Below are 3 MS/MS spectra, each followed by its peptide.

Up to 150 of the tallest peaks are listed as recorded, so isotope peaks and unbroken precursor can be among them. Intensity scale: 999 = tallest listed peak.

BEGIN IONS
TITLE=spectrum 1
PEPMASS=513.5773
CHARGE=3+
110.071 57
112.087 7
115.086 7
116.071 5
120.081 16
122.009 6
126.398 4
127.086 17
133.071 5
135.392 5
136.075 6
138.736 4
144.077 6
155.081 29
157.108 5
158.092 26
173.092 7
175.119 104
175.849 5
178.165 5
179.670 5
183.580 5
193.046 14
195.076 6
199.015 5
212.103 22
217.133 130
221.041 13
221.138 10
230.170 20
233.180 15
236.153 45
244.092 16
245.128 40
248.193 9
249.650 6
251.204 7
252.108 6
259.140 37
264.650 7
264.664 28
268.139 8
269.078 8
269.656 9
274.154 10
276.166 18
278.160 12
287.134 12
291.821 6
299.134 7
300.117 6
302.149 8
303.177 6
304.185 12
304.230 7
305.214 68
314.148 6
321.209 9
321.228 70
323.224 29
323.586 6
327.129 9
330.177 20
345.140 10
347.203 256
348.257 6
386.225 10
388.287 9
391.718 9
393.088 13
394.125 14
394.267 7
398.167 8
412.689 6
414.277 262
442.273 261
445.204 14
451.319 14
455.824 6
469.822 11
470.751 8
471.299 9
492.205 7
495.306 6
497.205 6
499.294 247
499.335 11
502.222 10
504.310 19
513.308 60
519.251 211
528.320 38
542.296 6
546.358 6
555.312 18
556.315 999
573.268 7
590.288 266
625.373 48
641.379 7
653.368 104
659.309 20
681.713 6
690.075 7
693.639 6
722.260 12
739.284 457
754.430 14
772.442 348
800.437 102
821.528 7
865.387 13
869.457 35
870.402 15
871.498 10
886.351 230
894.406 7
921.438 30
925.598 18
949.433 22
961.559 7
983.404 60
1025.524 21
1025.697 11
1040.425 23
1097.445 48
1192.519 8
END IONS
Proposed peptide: [+304.2071]-HGGPFC[+45.9877]AGDATR - 0.90
Neutral mass: 1537.710 Da
Annotation: y1 at 175.119 | y2 at 276.166 | y3 at 347.203 | y5 at 519.251 | y6 at 590.288 | y7 at 739.284 | y8 at 886.351 | y9 at 983.404 | y9^2+ at 492.205 | y10 at 1040.425 | y11 at 1097.445 | b1 at 442.273 | b2 at 499.294 | b3 at 556.315 | b4 at 653.368 | b5 at 800.437 | b6 at 949.433 | b9 at 1192.519 | y1-18 at 157.108 | y1-17 at 158.092 | y2-17 at 259.140 | y3-17 at 330.177 | y4-17 at 445.204 | y5-17 at 502.222 | y6-17^2+ at 287.134 | y7-17 at 722.260 | b3-18^2+ at 269.656 | b5-18^2+ at 391.718 | a1 at 414.277 | a2 at 471.299 | a3 at 528.320 | a4 at 625.373 | a5 at 772.442 | a6 at 921.438 | internal GP-28 at 127.086 | internal GP at 155.081 | internal AT at 173.092 | internal C[+45.9877]A-28 at 193.046 | internal GGP at 212.103 | internal PF-28 at 217.133 | internal C[+45.9877]A at 221.041 | internal AGD at 244.092 | internal PF at 245.128 | internal GPF at 302.149 | internal GDAT at 345.140 | internal C[+45.9877]AGD at 393.088 | internal PFC[+45.9877] at 394.125 | imm H at 110.071 | imm R-17 at 112.087 | imm F at 120.081 | cleaved tag at 305.214

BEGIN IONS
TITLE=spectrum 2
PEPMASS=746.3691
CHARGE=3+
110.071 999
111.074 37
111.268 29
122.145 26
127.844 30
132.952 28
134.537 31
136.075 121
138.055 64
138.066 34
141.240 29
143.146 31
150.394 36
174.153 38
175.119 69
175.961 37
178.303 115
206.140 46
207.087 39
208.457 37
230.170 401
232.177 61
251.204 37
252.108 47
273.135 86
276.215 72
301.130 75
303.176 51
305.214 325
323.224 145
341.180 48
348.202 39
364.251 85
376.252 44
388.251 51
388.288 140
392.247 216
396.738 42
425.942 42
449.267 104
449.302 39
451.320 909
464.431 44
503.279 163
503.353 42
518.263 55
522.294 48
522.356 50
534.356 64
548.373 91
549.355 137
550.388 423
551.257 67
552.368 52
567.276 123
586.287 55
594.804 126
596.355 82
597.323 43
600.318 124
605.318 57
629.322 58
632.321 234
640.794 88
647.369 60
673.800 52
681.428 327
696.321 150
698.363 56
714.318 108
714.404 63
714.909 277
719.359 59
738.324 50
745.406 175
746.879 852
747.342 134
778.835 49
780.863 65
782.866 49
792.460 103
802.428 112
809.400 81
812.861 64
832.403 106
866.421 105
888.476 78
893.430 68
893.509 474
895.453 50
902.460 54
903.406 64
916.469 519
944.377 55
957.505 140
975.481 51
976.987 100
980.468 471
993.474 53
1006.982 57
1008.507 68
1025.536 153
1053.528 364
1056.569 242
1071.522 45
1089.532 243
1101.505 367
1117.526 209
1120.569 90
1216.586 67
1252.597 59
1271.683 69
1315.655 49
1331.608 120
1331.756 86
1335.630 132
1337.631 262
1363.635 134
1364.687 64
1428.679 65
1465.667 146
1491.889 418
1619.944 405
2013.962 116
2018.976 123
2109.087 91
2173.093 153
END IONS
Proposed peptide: (+304.21)-M(+15.99)DEIGNHYM(+15.99)EMVK(+304.21) - 0.99
Mass error: +1.4 ppm
Neutral mass: 2236.085 Da
Annotation: y1 at 451.320 | y2 at 550.388 | y3 at 681.428 | y5 at 957.505 | y6 at 1120.569 | y7^2+ at 629.322 | y9 at 1428.679 | y12^2+ at 893.430 | b2 at 567.276 | b3 at 696.321 | b4 at 809.400 | b5 at 866.421 | b6 at 980.468 | b7 at 1117.526 | b8^2+ at 640.794 | b9^2+ at 714.318 | b10^2+ at 778.835 | y4-18 at 792.460 | y4-18^2+ at 396.738 | y5-64 at 893.509 | y6-64 at 1056.569 | y7-64^2+ at 597.323 | y9-64 at 1364.687 | b2-64 at 503.279 | b3-64 at 632.321 | b4-64 at 745.406 | b5-64 at 802.428 | b6-64 at 916.469 | b7-64 at 1053.528 | b8-64 at 1216.586 | b9-64 at 1363.635 | a7 at 1089.532 | imm H at 110.071 | imm Y at 136.075 | cleaved tag at 305.214 | imm H isotope at 111.074

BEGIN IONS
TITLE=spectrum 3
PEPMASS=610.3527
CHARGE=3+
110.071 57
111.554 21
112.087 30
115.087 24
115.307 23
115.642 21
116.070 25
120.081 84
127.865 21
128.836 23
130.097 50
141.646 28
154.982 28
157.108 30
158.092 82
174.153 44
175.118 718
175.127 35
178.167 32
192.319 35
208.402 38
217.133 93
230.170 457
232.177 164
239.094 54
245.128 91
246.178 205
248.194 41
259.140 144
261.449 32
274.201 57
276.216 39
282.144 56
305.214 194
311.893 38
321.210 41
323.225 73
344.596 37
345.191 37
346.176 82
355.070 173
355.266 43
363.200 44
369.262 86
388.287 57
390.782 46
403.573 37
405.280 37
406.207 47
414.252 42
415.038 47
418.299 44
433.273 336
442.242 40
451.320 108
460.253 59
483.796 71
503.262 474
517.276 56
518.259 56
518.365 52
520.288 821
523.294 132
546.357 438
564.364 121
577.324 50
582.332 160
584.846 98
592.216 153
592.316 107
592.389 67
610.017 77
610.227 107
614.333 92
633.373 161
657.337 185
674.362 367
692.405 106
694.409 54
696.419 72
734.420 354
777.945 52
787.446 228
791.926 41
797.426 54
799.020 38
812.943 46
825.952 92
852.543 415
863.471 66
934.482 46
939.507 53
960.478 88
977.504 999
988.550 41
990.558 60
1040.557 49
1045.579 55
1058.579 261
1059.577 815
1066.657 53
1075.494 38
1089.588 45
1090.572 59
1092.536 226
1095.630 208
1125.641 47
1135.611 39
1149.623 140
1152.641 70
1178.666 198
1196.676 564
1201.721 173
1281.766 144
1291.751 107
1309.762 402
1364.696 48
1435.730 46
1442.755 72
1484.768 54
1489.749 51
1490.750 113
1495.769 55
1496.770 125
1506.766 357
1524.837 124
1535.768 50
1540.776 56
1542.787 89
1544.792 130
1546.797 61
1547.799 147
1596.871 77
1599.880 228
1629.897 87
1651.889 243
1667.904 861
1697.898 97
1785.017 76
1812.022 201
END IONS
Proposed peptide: (+304.21)-K(+304.21)DNETIPFTR - 0.99
Mass error: +1.2 ppm
Neutral mass: 1828.036 Da
Annotation: y1 at 175.118 | y4 at 520.288 | y5 at 633.373 | y6 at 734.420 | y7 at 863.471 | y8 at 977.504 | y9 at 1092.536 | b1^2+ at 369.262 | b2 at 852.543 | b3^2+ at 483.796 | b4 at 1095.630 | b5 at 1196.676 | b6 at 1309.762 | y1-18 at 157.108 | y1-17 at 158.092 | y2-17 at 259.140 | y3-17 at 406.207 | y4-17 at 503.262 | y8-17 at 960.478 | b5-18 at 1178.666 | b6-18 at 1291.751 | a6 at 1281.766 | internal PFT at 346.176 | imm R-17 at 112.087 | imm F at 120.081 | cleaved tag at 305.214

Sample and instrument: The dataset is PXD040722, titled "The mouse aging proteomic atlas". Organism(s): Mus musculus. Enzymatic digestion was performed using trypsin. Mass spectrometer: Orbitrap Fusion Lumos.